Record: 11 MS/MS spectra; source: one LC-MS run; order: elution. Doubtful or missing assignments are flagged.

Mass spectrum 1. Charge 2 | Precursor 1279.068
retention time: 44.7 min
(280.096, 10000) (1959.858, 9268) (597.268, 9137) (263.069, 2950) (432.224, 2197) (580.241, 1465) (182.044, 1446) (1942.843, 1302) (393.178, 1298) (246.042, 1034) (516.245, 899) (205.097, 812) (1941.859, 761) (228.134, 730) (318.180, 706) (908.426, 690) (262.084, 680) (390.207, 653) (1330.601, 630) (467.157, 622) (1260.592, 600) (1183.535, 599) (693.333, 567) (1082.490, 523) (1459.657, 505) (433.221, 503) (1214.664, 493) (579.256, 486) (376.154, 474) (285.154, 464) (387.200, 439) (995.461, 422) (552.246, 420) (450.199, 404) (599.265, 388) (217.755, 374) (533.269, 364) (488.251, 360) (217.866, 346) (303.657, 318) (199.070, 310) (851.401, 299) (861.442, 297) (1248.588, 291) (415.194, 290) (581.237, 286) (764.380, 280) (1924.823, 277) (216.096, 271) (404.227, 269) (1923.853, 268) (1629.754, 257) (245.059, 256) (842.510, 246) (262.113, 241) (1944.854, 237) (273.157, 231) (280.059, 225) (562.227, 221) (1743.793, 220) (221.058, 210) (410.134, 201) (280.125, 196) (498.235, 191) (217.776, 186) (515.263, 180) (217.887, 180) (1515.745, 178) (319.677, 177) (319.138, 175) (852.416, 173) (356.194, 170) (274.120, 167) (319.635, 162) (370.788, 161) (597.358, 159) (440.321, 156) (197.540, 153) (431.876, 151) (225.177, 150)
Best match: HSN[Deamidated]QKPSETSTDEHQHVPEDPR via the M+1 peak 25%; or HSNQKPSETSTDEHQHVPEDPR via the M+2 peak 15%; or HSNQ[Deamidated]KPSETSTDEHQHVPEDPR via the M+1 peak 5%
A deamidated peptide is hard to tell from a heavier isotope of the unmodified one.
Observed mass: 2556.121 Da (M+1 peak)
What each peak is (top candidate):
1942.843: y17-18
516.245: y4
693.333: b6
1459.657: y12
579.256: b5-17
387.200: y3
1629.754: y14-18
498.235: y4-18

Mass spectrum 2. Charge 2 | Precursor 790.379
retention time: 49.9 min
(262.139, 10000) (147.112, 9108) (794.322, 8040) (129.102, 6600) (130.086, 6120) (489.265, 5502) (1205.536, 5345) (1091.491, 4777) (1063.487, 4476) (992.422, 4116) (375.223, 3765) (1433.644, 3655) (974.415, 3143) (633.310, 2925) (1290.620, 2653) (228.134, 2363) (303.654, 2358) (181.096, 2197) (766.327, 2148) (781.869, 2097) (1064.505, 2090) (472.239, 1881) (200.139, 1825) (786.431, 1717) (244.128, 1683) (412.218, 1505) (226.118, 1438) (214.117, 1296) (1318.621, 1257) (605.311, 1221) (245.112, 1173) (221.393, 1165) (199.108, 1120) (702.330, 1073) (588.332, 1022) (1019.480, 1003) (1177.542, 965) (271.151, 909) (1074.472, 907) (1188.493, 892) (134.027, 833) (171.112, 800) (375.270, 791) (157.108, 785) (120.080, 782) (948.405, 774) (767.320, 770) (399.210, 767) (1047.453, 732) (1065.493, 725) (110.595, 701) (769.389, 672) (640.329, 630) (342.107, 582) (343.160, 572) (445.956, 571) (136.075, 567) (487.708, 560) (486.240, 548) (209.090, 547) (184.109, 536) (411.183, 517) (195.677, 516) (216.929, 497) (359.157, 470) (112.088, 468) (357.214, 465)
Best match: RNQ[Deamidated]SFC[Carbamidomethyl]PTVNLDK 15%; or RN[Deamidated]QSFC[Carbamidomethyl]PTVNLDK 10%
These differ only in where the modification sits.
Observed mass: 1578.743 Da
What each peak is (top candidate):
262.139: y2
147.112: y1
794.322: b6
129.102: y1-18
130.086: y1-17
489.265: y4
1205.536: b10
1091.491: b9
992.422: b8
375.223: y3
1433.644: b12
974.415: b8-18
1290.620: a11
228.134: internal NL
181.096: internal PT-18
766.327: a6
781.869: precursor-17^2+
472.239: y4-17
200.139: internal NL-28
786.431: y7
244.128: y2-18
412.218: internal PTVN
214.117: internal VN
1318.621: b11
245.112: y2-17
199.108: internal PT
588.332: y5
1177.542: a10
271.151: b2
1074.472: b9-17
171.112: internal PT-28
120.080: imm(F)
640.329: internal PTVNLD
343.160: internal NLD
487.708: b8-18^2+
112.088: imm(R-17)
357.214: y3-18

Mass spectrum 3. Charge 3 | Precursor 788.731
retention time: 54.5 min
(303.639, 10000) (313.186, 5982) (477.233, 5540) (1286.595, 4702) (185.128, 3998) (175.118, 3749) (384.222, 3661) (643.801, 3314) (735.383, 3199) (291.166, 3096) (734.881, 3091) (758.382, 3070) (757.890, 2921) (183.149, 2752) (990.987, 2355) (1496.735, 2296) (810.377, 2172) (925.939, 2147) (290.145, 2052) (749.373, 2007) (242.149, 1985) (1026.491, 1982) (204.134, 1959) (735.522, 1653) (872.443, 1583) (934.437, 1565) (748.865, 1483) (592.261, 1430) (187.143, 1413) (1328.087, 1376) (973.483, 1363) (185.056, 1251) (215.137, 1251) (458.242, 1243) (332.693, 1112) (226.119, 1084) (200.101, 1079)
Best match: ALQALQNEPIPERSPQN[Deamidated]GESGK 90%
Calculated monoisotopic mass: 2363.1717 Da
Observed mass: 2363.171 Da
What each peak is:
313.186: b3
477.233: y5
1286.595: y12
185.128: b2
384.222: b4
643.801: y12^2+
291.166: y3
990.987: y18^2+
1496.735: y14
925.939: y17-17^2+
749.373: y14^2+ M+1
242.149: internal LQ
1026.491: y19^2+
204.134: y2
934.437: y17^2+
748.865: y14^2+
592.261: y6
226.119: internal PQ
200.101: internal QA

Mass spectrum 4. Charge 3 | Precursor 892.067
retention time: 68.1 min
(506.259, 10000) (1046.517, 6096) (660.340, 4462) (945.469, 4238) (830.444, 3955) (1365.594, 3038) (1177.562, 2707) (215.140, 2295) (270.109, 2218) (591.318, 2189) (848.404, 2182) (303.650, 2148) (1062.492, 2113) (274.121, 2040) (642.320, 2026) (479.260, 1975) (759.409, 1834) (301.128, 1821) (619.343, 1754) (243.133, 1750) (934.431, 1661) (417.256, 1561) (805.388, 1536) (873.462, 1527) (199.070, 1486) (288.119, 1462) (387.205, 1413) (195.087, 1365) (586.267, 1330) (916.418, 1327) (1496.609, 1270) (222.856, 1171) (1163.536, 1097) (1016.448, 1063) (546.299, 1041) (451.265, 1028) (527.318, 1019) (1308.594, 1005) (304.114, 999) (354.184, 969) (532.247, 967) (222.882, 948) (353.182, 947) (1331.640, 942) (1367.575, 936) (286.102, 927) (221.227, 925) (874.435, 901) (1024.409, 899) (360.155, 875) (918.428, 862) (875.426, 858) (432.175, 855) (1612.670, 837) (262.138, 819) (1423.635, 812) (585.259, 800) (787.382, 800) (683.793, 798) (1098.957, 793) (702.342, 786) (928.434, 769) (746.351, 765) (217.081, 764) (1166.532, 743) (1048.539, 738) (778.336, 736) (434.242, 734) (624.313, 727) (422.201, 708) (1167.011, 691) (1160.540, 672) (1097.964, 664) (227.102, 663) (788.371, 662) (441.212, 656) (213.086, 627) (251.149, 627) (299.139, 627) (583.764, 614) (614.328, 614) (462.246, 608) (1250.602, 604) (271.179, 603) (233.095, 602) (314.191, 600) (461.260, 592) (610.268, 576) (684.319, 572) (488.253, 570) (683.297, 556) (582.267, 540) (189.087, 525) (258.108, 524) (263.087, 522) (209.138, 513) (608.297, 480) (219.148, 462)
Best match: ELVHYYEQTSDMMTDAVNENRK via the M+1 peak 99%
Calculated monoisotopic mass: 2672.1847 Da
Observed mass: 2673.179 Da (M+1 peak)
What each peak is:
1046.517: y9
660.340: y5
945.469: y8
830.444: y7
1365.594: b11
1177.562: y10
215.140: a2
270.109: internal TDA-18
1062.492: b8
642.320: b5
479.260: b4
759.409: y6
301.128: internal HY
243.133: b2
934.431: b7
417.256: y3
805.388: b6
199.070: internal TD-18
288.119: internal TDA
916.418: b7-18
1496.609: b12
1163.536: b9
1016.448: y17^2+
546.299: y4
451.265: a4
1308.594: y11
304.114: internal TSD
286.102: internal TSD-18
1423.635: y12
787.382: b6-18
683.793: b11^2+ M+1
928.434: y8-17
217.081: internal TD
624.313: b5-18
1160.540: y10-17
1097.964: y18^2+
614.328: a5
233.095: internal MT
683.297: b11^2+
582.267: b9^2+
189.087: internal TS
258.108: internal EQ
263.087: internal MM

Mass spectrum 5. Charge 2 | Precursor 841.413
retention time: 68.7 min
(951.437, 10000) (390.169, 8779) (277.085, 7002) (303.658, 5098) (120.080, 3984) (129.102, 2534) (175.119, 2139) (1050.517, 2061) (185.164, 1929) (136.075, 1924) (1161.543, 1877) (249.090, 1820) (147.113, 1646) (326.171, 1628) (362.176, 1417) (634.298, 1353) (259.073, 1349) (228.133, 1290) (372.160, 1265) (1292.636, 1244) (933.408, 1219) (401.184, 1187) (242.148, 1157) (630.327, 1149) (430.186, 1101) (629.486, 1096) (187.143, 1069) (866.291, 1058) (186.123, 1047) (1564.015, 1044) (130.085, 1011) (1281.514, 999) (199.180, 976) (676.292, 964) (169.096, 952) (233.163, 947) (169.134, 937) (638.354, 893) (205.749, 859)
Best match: M[Oxidation]EIIQVPGYTQEEK via the M+1 peak 90%
Calculated monoisotopic mass: 1679.8076 Da
Observed mass: 1680.811 Da (M+1 peak)
What each peak is:
951.437: y8
390.169: b3
277.085: b2
129.102: y1-18
1050.517: y9
136.075: imm(Y)
1161.543: y10-17
249.090: a2
147.113: y1
326.171: b3-64
362.176: a3
634.298: y5
259.073: b2-18
228.133: internal QV
372.160: b3-18
242.148: internal IQ
130.085: y1-17
676.292: internal PGYTQE

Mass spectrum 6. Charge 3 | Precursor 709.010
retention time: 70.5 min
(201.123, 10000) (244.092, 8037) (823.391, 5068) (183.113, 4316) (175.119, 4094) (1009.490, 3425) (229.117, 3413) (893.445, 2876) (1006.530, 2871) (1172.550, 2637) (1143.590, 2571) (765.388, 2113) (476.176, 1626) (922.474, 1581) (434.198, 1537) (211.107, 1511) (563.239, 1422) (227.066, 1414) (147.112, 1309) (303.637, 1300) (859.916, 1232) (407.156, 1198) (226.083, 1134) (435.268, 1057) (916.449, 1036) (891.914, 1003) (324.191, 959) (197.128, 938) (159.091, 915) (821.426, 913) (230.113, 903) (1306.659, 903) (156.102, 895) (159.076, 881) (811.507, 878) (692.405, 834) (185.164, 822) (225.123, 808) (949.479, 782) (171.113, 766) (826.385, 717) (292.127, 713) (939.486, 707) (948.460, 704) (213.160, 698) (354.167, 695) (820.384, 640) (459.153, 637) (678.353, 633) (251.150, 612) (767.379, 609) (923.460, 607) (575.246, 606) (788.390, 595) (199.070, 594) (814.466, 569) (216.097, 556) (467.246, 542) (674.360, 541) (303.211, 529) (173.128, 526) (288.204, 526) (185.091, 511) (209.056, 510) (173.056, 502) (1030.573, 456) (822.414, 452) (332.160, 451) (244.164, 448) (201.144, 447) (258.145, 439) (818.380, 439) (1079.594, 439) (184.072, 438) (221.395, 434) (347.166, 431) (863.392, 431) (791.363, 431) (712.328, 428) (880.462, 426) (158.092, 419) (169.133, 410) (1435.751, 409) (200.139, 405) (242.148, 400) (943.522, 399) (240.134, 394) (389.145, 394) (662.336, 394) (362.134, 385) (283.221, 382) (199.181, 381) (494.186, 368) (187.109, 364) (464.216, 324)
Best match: EVLGSGM[Oxidation]QYHLQSNEFLR via the M+1 peak 99%
Calculated monoisotopic mass: 2123.0106 Da
Observed mass: 2124.008 Da (M+1 peak)
What each peak is:
201.123: a2
175.119: y1
229.117: b2
893.445: y7
1006.530: y8
1143.590: y9
765.388: y6
211.107: b2-18
859.916: y15-64^2+
435.268: y3
891.914: y15^2+
324.191: b3-18
1306.659: y10
948.460: y16^2+
678.353: y5
288.204: y2
258.145: internal LGS
818.380: b8
863.392: y14^2+
791.363: y12^2+
158.092: y1-17
240.134: internal LGS-18

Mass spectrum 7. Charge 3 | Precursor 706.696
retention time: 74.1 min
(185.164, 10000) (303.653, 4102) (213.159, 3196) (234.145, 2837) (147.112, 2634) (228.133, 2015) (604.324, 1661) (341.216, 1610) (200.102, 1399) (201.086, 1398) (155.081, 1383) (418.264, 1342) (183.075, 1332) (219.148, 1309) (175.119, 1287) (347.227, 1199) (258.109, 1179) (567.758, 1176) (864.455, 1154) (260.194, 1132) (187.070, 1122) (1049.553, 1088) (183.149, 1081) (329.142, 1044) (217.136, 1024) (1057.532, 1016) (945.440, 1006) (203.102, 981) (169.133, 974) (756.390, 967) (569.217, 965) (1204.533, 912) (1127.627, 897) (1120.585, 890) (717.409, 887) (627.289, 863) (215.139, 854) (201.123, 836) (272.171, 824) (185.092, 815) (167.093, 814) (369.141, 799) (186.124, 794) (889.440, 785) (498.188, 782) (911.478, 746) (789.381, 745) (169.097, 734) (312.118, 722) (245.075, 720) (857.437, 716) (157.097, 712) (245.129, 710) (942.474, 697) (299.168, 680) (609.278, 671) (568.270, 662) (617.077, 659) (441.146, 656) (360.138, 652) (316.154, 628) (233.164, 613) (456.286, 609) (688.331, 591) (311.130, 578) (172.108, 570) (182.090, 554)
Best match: IVQAEGEAEAAK[Carbamidomethyl]M[Oxidation]LGEALSK 75%
Observed mass: 2117.066 Da
What each peak is:
185.164: a2
213.159: b2
234.145: y2
147.112: y1
604.324: y6
341.216: b3
418.264: y4
347.227: y3
258.109: internal AEG
864.455: y8
1049.553: y9
329.142: internal QAE
1120.585: y10
717.409: y7
201.123: y4-17^2+
889.440: y17^2+
789.381: y15^2+
857.437: y17-64^2+
299.168: internal VQA

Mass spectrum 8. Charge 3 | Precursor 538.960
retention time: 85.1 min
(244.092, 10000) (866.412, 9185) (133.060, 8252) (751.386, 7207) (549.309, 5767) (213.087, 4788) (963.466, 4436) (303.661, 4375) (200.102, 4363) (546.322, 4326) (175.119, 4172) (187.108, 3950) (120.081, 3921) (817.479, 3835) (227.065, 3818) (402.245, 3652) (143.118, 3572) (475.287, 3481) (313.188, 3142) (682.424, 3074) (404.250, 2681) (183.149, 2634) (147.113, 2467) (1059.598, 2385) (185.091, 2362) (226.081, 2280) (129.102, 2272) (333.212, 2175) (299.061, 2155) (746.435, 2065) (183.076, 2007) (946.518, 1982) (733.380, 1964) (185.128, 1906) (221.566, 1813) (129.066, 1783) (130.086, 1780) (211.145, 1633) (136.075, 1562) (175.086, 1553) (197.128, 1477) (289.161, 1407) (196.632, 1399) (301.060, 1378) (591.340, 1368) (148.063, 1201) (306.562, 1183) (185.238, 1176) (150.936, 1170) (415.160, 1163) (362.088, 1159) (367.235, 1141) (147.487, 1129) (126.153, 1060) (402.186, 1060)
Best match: DQIAQLEASLAAAK[Carboxymethyl]K 75%
Observed mass: 1613.858 Da
What each peak is:
244.092: b2
546.322: y5
817.479: y8
227.065: b2-17
475.287: y4
313.188: internal QIA
404.250: y3
147.113: y1
1059.598: y10
226.081: b2-18
129.102: y1-18
333.212: y2
746.435: y7
946.518: y9
130.086: y1-17

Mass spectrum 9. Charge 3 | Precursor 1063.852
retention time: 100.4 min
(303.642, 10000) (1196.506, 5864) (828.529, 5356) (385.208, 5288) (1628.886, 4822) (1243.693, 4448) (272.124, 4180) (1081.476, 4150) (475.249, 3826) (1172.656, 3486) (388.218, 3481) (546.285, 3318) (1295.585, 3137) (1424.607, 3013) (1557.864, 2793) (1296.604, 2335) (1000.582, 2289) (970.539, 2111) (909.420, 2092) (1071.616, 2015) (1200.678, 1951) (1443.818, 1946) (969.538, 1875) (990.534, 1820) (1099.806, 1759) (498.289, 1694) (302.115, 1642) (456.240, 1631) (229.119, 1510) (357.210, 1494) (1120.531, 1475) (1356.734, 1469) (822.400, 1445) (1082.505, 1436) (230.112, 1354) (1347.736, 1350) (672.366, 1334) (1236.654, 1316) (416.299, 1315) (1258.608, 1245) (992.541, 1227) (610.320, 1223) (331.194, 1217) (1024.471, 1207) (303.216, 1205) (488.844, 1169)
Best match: LVSQTGPVHAPIFTMSVEVDGN[Deamidated]SFEASGPSK 90%
Calculated monoisotopic mass: 3188.5336 Da
Observed mass: 3188.534 Da
What each peak is:
1196.506: y12
272.124: internal VDG
1081.476: y11
475.249: y5
388.218: y4
546.285: y6
1295.585: y13
1424.607: y14
909.420: y9
1200.678: b12
990.534: b10
822.400: y8
1347.736: b13
331.194: y3
1024.471: y10

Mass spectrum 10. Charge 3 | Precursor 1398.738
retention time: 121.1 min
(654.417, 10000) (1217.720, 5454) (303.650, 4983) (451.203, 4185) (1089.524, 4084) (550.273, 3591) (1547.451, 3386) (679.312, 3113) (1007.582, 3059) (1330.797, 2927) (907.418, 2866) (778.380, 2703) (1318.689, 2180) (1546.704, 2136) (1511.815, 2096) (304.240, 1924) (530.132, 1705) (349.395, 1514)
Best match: NAQHVEVESIPLPDM[Oxidation]PHAPSNILIQDIPLPGAQPPSILK via the M+2 peak 40%; or NAQHVEVESIPLPDM[Oxidation]PHAPSN[Deamidated]ILIQDIPLPGAQPPSILK via the M+1 peak 10%
A deamidated peptide is hard to tell from a heavier isotope of the unmodified one.
Observed mass: 4193.192 Da (M+2 peak)
What each peak is (top candidate):
654.417: y6
1217.720: y12
451.203: b4
1089.524: b10-18
550.273: b5
679.312: b6
1007.582: y10
1330.797: y13
907.418: b8
778.380: b7

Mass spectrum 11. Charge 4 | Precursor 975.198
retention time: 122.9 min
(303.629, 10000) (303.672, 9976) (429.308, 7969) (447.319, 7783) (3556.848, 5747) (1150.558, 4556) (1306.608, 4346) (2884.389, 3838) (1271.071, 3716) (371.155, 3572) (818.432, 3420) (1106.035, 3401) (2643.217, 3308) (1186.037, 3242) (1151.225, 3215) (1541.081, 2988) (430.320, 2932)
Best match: ASVDPVAADLEM[Oxidation]AAGLTDIFQ[Deamidated]HDTYC[Carbamidomethyl]GDVWNTNKR 45%
Observed mass: 3896.763 Da
What each peak is:
1306.608: y22^2+
1271.071: y21^2+
818.432: y6
1186.037: y19^2+

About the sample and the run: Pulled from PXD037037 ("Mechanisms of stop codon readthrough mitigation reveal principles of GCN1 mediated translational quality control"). The study's record names Caenorhabditis elegans and Homo sapiens. Enzymatic digestion was performed using trypsin. The instrument was Q Exactive HF, and the fragmentation method was HCD.